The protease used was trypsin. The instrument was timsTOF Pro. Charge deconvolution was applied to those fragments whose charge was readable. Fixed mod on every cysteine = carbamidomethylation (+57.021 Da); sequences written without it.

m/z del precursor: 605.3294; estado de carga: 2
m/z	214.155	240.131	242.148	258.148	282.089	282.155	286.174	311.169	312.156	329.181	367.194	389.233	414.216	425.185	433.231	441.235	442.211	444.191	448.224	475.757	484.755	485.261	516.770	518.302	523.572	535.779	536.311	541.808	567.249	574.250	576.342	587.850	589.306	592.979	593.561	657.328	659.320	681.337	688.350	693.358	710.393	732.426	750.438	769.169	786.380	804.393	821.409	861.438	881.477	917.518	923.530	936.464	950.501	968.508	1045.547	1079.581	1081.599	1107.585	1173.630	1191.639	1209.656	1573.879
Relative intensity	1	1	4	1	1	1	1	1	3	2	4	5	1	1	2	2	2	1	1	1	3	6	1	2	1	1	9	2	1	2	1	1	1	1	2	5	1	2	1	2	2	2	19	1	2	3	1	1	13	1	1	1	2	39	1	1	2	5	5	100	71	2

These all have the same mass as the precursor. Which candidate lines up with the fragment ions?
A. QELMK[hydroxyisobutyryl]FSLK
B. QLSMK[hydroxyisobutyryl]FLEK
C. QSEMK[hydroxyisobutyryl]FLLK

Option: B; peptide: QLSMK[hydroxyisobutyryl]FLEK. Matched fragment ions of the b and y series: 1 for A, 10 for B and 1 for C.

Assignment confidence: 90%
Annotated peaks: 214.155 is a2 | 242.148 is b2 | 258.148 is y2-H2O | 311.169 is b3-H2O | 312.156 is b3-NH3 | 329.181 is b3 | 389.233 is y3 | 442.211 is b4-H2O | 475.757 is y7-H2O++ | 484.755 is y7++ | 518.302 is y4-H2O | 536.311 is y4 | 657.328 is b5-NH3 | 732.426 is y5-H2O | 750.438 is y5 | 804.393 is b6-NH3 | 821.409 is b6 | 881.477 is y6 | 950.501 is y7-H2O | 968.508 is y7 | 1045.547 is b8-H2O | 1081.599 is y8 | 1209.656 is prec